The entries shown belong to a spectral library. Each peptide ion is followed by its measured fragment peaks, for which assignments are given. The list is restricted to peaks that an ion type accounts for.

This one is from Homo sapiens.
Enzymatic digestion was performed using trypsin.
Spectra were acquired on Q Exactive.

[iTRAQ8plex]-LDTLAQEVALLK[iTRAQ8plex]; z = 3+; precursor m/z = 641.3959
mz:101.071 int:12 Imm-Q
mz:102.055 int:17 Imm-E
mz:157.134 int:8 int(LA-CO)
mz:171.112 int:4 int(VA)
mz:185.130 int:7 int(LA)
mz:200.103 int:22 int(AQ)
mz:201.124 int:5 int(EV-CO)
mz:229.118 int:5 int(EV)
mz:230.113 int:5 int(QE-CO)
mz:240.098 int:8 int(QE-H2O)
mz:258.108 int:32 int(QE)
mz:305.209 int:14 tag ion
mz:329.146 int:11 int(AQE)
mz:418.296 int:23 b1+
mz:451.315 int:100 y1+
mz:533.321 int:33 b2+
mz:564.400 int:61 y2+
mz:616.360 int:15 b3-H2O+
mz:634.369 int:49 b3+
mz:677.485 int:29 y3+
mz:719.460 int:7 a4+
mz:729.439 int:11 b4-H2O+
mz:747.451 int:63 b4+
mz:748.512 int:21 y4+
mz:818.489 int:58 b5+
mz:847.594 int:7 y5+
mz:946.550 int:28 b6+
mz:1075.591 int:42 b7+
mz:1174.649 int:5 b8+
mz:1245.693 int:7 b9+
Match probability: 99%

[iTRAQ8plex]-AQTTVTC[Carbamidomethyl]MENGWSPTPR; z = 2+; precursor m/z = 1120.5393
mz:158.093 int:6 y1-NH3+
mz:175.119 int:18 y1+
mz:255.145 int:30 y2-NH3+
mz:272.171 int:18 y2+
mz:348.251 int:12 a1+
mz:376.246 int:100 b1+
mz:470.271 int:18 y4+
mz:476.311 int:13 a2+
mz:504.306 int:42 b2+
mz:557.305 int:19 y5+
mz:587.347 int:9 b3-H2O+
mz:605.351 int:11 b3+
mz:688.391 int:16 b4-H2O+
mz:706.404 int:15 b4+
mz:787.461 int:6 b5-H2O+
mz:800.407 int:10 y7+
mz:805.470 int:9 b5+
mz:914.448 int:18 y8+
mz:1043.488 int:7 y9+
mz:1174.526 int:7 y10+
mz:1334.550 int:8 y11+
mz:1435.606 int:18 y12+
mz:1534.688 int:10 y13+
mz:1635.707 int:8 y14+
mz:1736.750 int:8 y15+
mz:1847.772 int:7 y16-NH3+
mz:1864.831 int:9 y16+
Match probability: 99%